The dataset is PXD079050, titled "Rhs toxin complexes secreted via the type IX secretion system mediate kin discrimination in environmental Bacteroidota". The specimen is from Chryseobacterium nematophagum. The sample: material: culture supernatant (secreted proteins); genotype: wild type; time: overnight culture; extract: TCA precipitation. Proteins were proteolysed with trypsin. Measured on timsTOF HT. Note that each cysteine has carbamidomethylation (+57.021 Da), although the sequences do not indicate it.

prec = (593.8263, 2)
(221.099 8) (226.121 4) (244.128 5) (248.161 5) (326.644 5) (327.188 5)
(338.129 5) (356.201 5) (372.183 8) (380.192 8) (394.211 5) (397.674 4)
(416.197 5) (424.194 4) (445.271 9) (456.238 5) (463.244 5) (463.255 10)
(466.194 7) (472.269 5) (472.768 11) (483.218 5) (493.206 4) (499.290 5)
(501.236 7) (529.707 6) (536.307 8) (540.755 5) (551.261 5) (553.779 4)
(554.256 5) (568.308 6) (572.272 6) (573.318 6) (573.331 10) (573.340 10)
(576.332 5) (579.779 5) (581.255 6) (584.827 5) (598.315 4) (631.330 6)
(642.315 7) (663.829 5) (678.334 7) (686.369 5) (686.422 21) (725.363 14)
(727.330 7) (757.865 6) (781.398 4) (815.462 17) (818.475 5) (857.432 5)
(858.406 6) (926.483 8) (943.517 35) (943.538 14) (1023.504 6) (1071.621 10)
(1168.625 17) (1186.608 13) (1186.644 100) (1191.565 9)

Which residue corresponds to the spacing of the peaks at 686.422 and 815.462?
They sit 129.040 apart, and that matches glutamate (E) (residue mass 129.043).

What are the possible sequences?
1. DKQELQNIAK [99%]

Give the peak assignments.
1186.644	prec
943.517	y8
686.422	y6
815.462	y7
1071.621	y9
573.340	y5
463.255	y8-H2O++
445.271	y4
926.483	y8-NH3
536.307	y9++
372.183	b3
501.236	b4
1023.504	b9-NH3
244.128	b2
584.827	prec-H2O++
483.218	b4-H2O
499.290	int KQEL
472.269	y8++
226.121	b2-H2O

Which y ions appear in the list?
y4, y5, y6, y7, y8 and y9.

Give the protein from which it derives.
Protease complex subunit PrcB family protein (D1632_14570, A0A3M7L7Q8), residues 51 to 60 (other genes whose proteins hold it: 1).

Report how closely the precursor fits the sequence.
Calculated m/z 593.8250 implies an error of +2.3 ppm.

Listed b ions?
b2, b3 and b4.